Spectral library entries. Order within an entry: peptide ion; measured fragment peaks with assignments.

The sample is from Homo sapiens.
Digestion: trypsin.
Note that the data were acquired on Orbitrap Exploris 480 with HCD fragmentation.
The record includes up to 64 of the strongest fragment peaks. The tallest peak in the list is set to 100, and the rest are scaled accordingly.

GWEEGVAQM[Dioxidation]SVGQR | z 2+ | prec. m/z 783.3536
```
m/z: 118.280 Int.: 3.1
m/z: 129.102 Int.: 5.0
m/z: 130.065 Int.: 4.0
m/z: 132.081 Int.: 10.2
m/z: 147.113 Int.: 4.5
m/z: 159.092 Int.: 6.8 imm W
m/z: 175.119 Int.: 9.3 y1
m/z: 216.113 Int.: 17.8 a2
m/z: 219.117 Int.: 3.9
m/z: 227.106 Int.: 4.0
m/z: 230.114 Int.: 8.5
m/z: 235.108 Int.: 5.6
m/z: 241.082 Int.: 3.2 int EE-H2O
m/z: 244.108 Int.: 53.1 b2
m/z: 244.116 Int.: 3.7
m/z: 256.093 Int.: 5.0
m/z: 259.093 Int.: 11.4 int EE
m/z: 272.172 Int.: 3.6
m/z: 299.138 Int.: 3.5
m/z: 316.114 Int.: 4.3 int EEG
m/z: 360.200 Int.: 17.0 y3
m/z: 369.177 Int.: 5.7
m/z: 373.150 Int.: 17.0 b3
m/z: 397.173 Int.: 3.9
m/z: 400.199 Int.: 3.0
m/z: 459.267 Int.: 4.8 y4
m/z: 502.195 Int.: 5.1 b4
m/z: 541.202 Int.: 3.6 b5-H2O
m/z: 546.299 Int.: 11.6 y5
m/z: 556.241 Int.: 5.1
m/z: 559.215 Int.: 8.2 b5
m/z: 610.277 Int.: 2.9
m/z: 611.332 Int.: 4.8
m/z: 612.280 Int.: 2.8
m/z: 630.256 Int.: 3.3
m/z: 630.287 Int.: 10.0 a6
m/z: 640.272 Int.: 4.9 b6-H2O
m/z: 644.294 Int.: 3.0
m/z: 658.283 Int.: 10.7 b6
m/z: 661.806 Int.: 10.4 y12(2+)
m/z: 709.330 Int.: 18.4 y6
m/z: 729.319 Int.: 3.0 b7
m/z: 732.884 Int.: 3.9
m/z: 761.460 Int.: 2.9
m/z: 774.350 Int.: 3.4 parent-H2O(2+)
m/z: 837.389 Int.: 34.2 y7
m/z: 862.508 Int.: 4.3
m/z: 891.398 Int.: 3.1 y8-NH3
m/z: 908.425 Int.: 100.0 y8
m/z: 970.903 Int.: 3.1
m/z: 981.458 Int.: 3.4
m/z: 1004.461 Int.: 4.7
m/z: 1007.492 Int.: 12.3 y9
m/z: 1017.739 Int.: 3.0
m/z: 1020.415 Int.: 3.0 b9
m/z: 1064.515 Int.: 63.5 y10
m/z: 1075.512 Int.: 3.0
m/z: 1188.670 Int.: 2.9
m/z: 1193.557 Int.: 23.4 y11
m/z: 1221.658 Int.: 8.5
m/z: 1240.573 Int.: 4.1
m/z: 1304.588 Int.: 3.2 y12-H2O
m/z: 1322.601 Int.: 15.6 y12
m/z: 1335.705 Int.: 3.6
```
How sure: 0.90

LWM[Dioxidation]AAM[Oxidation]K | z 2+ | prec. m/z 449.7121
```
m/z: 110.071 Int.: 10.8
m/z: 120.081 Int.: 18.6
m/z: 129.102 Int.: 32.5 y1-H2O
m/z: 130.086 Int.: 13.5 y1-NH3
m/z: 136.076 Int.: 87.5
m/z: 141.102 Int.: 28.1
m/z: 147.113 Int.: 34.4 y1
m/z: 155.082 Int.: 7.4
m/z: 155.118 Int.: 16.7
m/z: 159.092 Int.: 7.3 imm W
m/z: 161.092 Int.: 9.3
m/z: 175.119 Int.: 27.3
m/z: 185.165 Int.: 7.2
m/z: 187.087 Int.: 8.1
m/z: 189.087 Int.: 9.9
m/z: 219.116 Int.: 92.0
m/z: 227.103 Int.: 7.9
m/z: 235.075 Int.: 7.1
m/z: 244.166 Int.: 7.1
m/z: 246.156 Int.: 10.0
m/z: 247.111 Int.: 20.1
m/z: 249.127 Int.: 40.0
m/z: 251.122 Int.: 33.0
m/z: 270.108 Int.: 7.0
m/z: 272.176 Int.: 26.5 a2
m/z: 276.156 Int.: 8.1
m/z: 276.167 Int.: 7.4
m/z: 294.148 Int.: 8.7 y2
m/z: 300.171 Int.: 15.1 b2
m/z: 341.229 Int.: 21.8
m/z: 347.204 Int.: 21.4
m/z: 360.195 Int.: 12.2
m/z: 368.667 Int.: 29.7
m/z: 384.656 Int.: 12.2 y6-NH3(2+)
m/z: 389.240 Int.: 9.7
m/z: 393.170 Int.: 9.0 y6(2+)
m/z: 393.199 Int.: 7.5
m/z: 409.220 Int.: 20.2
m/z: 417.230 Int.: 43.0
m/z: 418.241 Int.: 31.7
m/z: 436.223 Int.: 9.4 y4
m/z: 440.717 Int.: 7.1
m/z: 441.217 Int.: 16.4
m/z: 489.278 Int.: 43.9
m/z: 510.231 Int.: 10.1
m/z: 523.264 Int.: 7.2
m/z: 535.254 Int.: 22.8 y5-CH4SO
m/z: 538.262 Int.: 44.9
m/z: 539.331 Int.: 8.9
m/z: 567.325 Int.: 71.3
m/z: 599.253 Int.: 55.4 y5
m/z: 614.325 Int.: 15.0
m/z: 618.320 Int.: 16.4
m/z: 619.330 Int.: 26.7
m/z: 639.273 Int.: 16.8
m/z: 651.346 Int.: 100.0
m/z: 721.333 Int.: 18.4 y6-CH4SO
m/z: 730.388 Int.: 29.2
m/z: 736.325 Int.: 18.3
m/z: 750.415 Int.: 12.5
m/z: 760.399 Int.: 37.6
m/z: 785.332 Int.: 45.6 y6
m/z: 801.446 Int.: 16.0
m/z: 859.429 Int.: 11.4
```
How sure: 0.90

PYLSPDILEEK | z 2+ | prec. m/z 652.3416
```
m/z: 110.071 Int.: 4.3
m/z: 115.952 Int.: 3.5
m/z: 120.081 Int.: 23.8
m/z: 129.102 Int.: 7.6 y1-H2O
m/z: 130.086 Int.: 4.9 y1-NH3
m/z: 136.076 Int.: 15.2 imm Y
m/z: 143.118 Int.: 8.6
m/z: 147.113 Int.: 7.0 y1
m/z: 171.113 Int.: 8.5
m/z: 175.119 Int.: 5.4
m/z: 183.149 Int.: 3.7
m/z: 201.123 Int.: 4.3 int LS
m/z: 213.087 Int.: 4.2 int PD
m/z: 215.139 Int.: 3.2
m/z: 233.128 Int.: 100.0 a2
m/z: 244.165 Int.: 3.3
m/z: 249.159 Int.: 5.2
m/z: 258.145 Int.: 4.7 y2-H2O
m/z: 261.123 Int.: 83.0 b2
m/z: 273.160 Int.: 5.4
m/z: 276.155 Int.: 8.7 y2
m/z: 294.148 Int.: 5.7
m/z: 318.181 Int.: 21.2
m/z: 341.146 Int.: 3.4
m/z: 355.070 Int.: 3.3
m/z: 359.028 Int.: 5.4
m/z: 364.187 Int.: 2.9 int YLS
m/z: 374.207 Int.: 19.1 b3
m/z: 387.187 Int.: 2.8 y3-H2O
m/z: 405.198 Int.: 3.3 y3
m/z: 410.178 Int.: 2.8
m/z: 436.709 Int.: 13.0
m/z: 443.229 Int.: 5.3 b4-H2O
m/z: 454.229 Int.: 3.3
m/z: 461.239 Int.: 14.8 b4
m/z: 493.204 Int.: 3.3
m/z: 518.281 Int.: 8.1 y4
m/z: 526.287 Int.: 3.6
m/z: 563.325 Int.: 4.8
m/z: 568.297 Int.: 5.3 int PDILE
m/z: 568.345 Int.: 4.4
m/z: 594.822 Int.: 3.7
m/z: 595.323 Int.: 19.7
m/z: 619.365 Int.: 2.9
m/z: 619.865 Int.: 5.4
m/z: 631.366 Int.: 9.0 y5
m/z: 643.339 Int.: 4.6 parent-H2O(2+)
m/z: 646.319 Int.: 2.8
m/z: 673.319 Int.: 3.1 b6
m/z: 697.341 Int.: 3.8 int PDILEE
m/z: 736.416 Int.: 3.1
m/z: 746.393 Int.: 5.0 y6
m/z: 768.417 Int.: 3.5
m/z: 784.372 Int.: 4.4
m/z: 843.445 Int.: 49.9 y7
m/z: 872.410 Int.: 45.0
m/z: 892.481 Int.: 3.1
m/z: 930.477 Int.: 67.0 y8
m/z: 985.494 Int.: 4.1
m/z: 1025.550 Int.: 2.8 y9-H2O
m/z: 1043.561 Int.: 77.3 y9
m/z: 1092.584 Int.: 4.1
m/z: 1189.636 Int.: 5.3
m/z: 1206.624 Int.: 32.8 y10
```
How sure: 0.99

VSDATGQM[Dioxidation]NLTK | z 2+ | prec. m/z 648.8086
```
m/z: 123.390 Int.: 2.8
m/z: 129.102 Int.: 4.1 y1-H2O
m/z: 130.086 Int.: 4.6 y1-NH3
m/z: 147.113 Int.: 13.7 y1
m/z: 159.076 Int.: 5.0 int TG
m/z: 159.113 Int.: 31.7 a2
m/z: 169.097 Int.: 3.3 b2-H2O
m/z: 173.092 Int.: 3.5 int AT
m/z: 187.071 Int.: 6.5 int DA
m/z: 187.108 Int.: 35.5 b2
m/z: 203.066 Int.: 8.0 int SD
m/z: 230.150 Int.: 2.6 y2-H2O
m/z: 242.150 Int.: 2.6
m/z: 248.160 Int.: 19.1 y2
m/z: 270.108 Int.: 4.0 int DAT-H2O
m/z: 274.103 Int.: 12.3 int SDA
m/z: 284.124 Int.: 21.7 b3-H2O
m/z: 288.119 Int.: 4.5 int DAT
m/z: 294.148 Int.: 3.8
m/z: 302.135 Int.: 41.6 b3
m/z: 344.193 Int.: 3.3
m/z: 345.177 Int.: 7.9 a4
m/z: 356.193 Int.: 2.8
m/z: 357.140 Int.: 13.0
m/z: 361.244 Int.: 3.7 y3
m/z: 373.172 Int.: 14.8 b4
m/z: 375.151 Int.: 8.1 int SDAT
m/z: 391.164 Int.: 3.5 int M[Dioxidation]NL
m/z: 408.191 Int.: 14.0
m/z: 456.209 Int.: 9.4 b5-H2O
m/z: 462.726 Int.: 12.7 y8(2+)
m/z: 474.219 Int.: 6.1 b5
m/z: 475.288 Int.: 7.3 y4
m/z: 489.240 Int.: 6.5 y9-H2O(2+)
m/z: 498.245 Int.: 4.5 y9(2+)
m/z: 503.227 Int.: 3.6
m/z: 546.753 Int.: 11.2 y10-H2O(2+)
m/z: 555.758 Int.: 2.6 y10(2+)
m/z: 558.312 Int.: 2.5
m/z: 581.263 Int.: 4.4
m/z: 585.335 Int.: 64.8
m/z: 590.269 Int.: 12.1 y11-H2O(2+)
m/z: 599.274 Int.: 5.3 y11(2+)
m/z: 630.798 Int.: 3.4
m/z: 632.307 Int.: 2.8
m/z: 638.318 Int.: 16.6 y5
m/z: 639.803 Int.: 13.6 parent-H2O(2+)
m/z: 660.265 Int.: 3.1
m/z: 677.292 Int.: 3.2
m/z: 749.349 Int.: 3.9 y6-NH3
m/z: 766.376 Int.: 13.2 y6
m/z: 806.370 Int.: 4.3 y7-NH3
m/z: 823.397 Int.: 100.0 y7
m/z: 906.435 Int.: 4.2 y8-H2O
m/z: 907.419 Int.: 3.7 y8-NH3
m/z: 924.445 Int.: 89.9 y8
m/z: 977.471 Int.: 4.1 y9-H2O
m/z: 995.482 Int.: 36.8 y9
m/z: 1092.499 Int.: 5.3 y10-H2O
m/z: 1093.487 Int.: 3.7 y10-NH3
m/z: 1110.509 Int.: 56.3 y10
m/z: 1179.530 Int.: 8.6 y11-H2O
m/z: 1197.541 Int.: 39.8 y11
m/z: 1207.525 Int.: 4.1
```
How sure: 0.90